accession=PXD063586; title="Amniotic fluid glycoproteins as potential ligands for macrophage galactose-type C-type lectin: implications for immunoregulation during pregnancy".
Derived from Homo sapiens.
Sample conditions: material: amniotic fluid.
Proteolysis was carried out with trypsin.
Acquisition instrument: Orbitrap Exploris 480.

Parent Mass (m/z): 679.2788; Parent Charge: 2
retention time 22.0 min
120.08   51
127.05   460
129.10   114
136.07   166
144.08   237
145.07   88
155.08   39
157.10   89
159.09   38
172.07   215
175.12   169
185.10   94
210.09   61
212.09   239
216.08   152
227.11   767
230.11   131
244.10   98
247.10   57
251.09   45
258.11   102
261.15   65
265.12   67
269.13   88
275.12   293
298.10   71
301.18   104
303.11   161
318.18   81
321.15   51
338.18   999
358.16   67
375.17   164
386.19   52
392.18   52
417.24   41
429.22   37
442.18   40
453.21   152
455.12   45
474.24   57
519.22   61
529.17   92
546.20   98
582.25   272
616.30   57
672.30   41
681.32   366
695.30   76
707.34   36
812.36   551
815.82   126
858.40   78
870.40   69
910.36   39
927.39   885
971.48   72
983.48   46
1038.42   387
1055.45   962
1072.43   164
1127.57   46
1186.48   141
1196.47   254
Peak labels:
175.12	y(1) +R
338.18	y(2) +Y
453.21	y(3) +D
582.25	y(4) +E
681.32	y(5) +V
812.36	y(6) +M
927.39	y(7) +D
1055.45	y(8) +Q
1186.48	y(9) +M
172.07	b(1) +[Carbamidomethyl]-N
303.11	b(2) +M
546.20	b(4) +QD
321.15	y(2)-NH3
910.36	y(7)-NH3
1038.42	y(8)-NH3
519.22	y(8)-H2O++
529.17	b(4)-NH3
144.08	a(1)
275.12	a(2)
136.07	immonium Y
Best candidate: [Carbamidomethyl]-NMQDMVEDYR
How sure: probable
Modified residues: carbamidomethylation on the N-terminus
Monoisotopic mass: 1356.5438 Da
Matched intensity: 57%
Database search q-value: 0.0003
Protein match: Keratin, type II cytoskeletal 1 (KRT1, P04264)
Location: 258-267
Taxon: Homo sapiens